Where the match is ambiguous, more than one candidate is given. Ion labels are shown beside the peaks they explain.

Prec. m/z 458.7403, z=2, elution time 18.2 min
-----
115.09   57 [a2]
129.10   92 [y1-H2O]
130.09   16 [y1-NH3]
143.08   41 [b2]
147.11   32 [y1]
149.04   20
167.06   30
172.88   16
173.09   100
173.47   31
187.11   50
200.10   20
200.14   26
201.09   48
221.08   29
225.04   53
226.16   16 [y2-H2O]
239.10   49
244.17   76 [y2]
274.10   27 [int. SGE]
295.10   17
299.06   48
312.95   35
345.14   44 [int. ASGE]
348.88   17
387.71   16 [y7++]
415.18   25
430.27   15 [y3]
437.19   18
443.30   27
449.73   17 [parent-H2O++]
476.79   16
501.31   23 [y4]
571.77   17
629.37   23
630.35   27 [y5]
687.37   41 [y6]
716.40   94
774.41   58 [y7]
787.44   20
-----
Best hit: AASGEAK(+58.01)PK
Confidence in the match: moderate
Measured neutral mass: 915.466 Da

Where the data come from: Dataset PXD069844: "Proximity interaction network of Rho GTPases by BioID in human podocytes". The biological material was derived from Homo sapiens. Recorded for this sample: material: immortalized podocytes, streptavidin pulldown; treatment: BioID bait Rac1; genotype: nucleotide-free mutant. Protein cleavage by trypsin. Which instrument? Orbitrap Fusion.